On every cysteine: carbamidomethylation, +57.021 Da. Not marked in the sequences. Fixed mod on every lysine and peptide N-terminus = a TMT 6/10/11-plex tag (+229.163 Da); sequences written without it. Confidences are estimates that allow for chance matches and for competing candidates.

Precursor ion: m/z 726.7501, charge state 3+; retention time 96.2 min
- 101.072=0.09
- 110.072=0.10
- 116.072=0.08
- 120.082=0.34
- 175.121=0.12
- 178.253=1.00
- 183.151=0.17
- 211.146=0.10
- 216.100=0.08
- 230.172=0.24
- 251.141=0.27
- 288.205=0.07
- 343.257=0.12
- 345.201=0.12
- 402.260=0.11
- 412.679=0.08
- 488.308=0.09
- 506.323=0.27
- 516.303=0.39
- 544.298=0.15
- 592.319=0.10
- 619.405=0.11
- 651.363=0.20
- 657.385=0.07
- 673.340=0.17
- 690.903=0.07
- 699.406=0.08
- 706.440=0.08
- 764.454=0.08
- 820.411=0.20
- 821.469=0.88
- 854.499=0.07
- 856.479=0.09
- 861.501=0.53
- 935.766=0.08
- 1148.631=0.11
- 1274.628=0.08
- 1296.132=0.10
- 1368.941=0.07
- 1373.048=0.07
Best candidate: LYISDPIASQPIPEHLR
Confidence: 0.99
Could also be: -
Formula: C97[13C]4H161N24[15N]O28; Calculated monoisotopic mass: 2177.2047 Da; Precursor mass error: +10.9 ppm; Share of listed intensity explained: 41%; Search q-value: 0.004; Protein match: Methyltransferase type 11 (Dhaf_1914, B8FR39); Protein positions: 170-186; Organism: Desulfitobacterium hafniense; Stretches of unproven order: P6-Q10, P13-H15
Assigned peaks: y1 175.12 | y2 288.21 | y5 651.36 | y6 764.45 | y7 861.50 | b1 343.26 | b2 506.32 | b3 619.41 | b4 706.44 | b5 821.47 | b2-H2O 488.31 | imm. Q 101.07 | imm. H 110.07 | cleaved tag 230.17

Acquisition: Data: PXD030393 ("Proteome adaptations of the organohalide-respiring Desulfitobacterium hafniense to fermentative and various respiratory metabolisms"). Taxonomy: Desulfitobacterium hafniense DCB-2. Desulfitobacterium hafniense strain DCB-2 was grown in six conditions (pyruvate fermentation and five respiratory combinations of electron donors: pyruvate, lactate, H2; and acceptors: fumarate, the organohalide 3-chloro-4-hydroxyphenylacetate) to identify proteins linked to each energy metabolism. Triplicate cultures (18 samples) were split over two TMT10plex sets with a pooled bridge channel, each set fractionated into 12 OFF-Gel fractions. Recorded for this sample: strain: DCB-2; material: cells; extract: OFF-Gel peptide fraction; fraction: 04. Digestion of the proteins employed trypsin. Fragmentation by HCD; spectra measured on Orbitrap Fusion Lumos.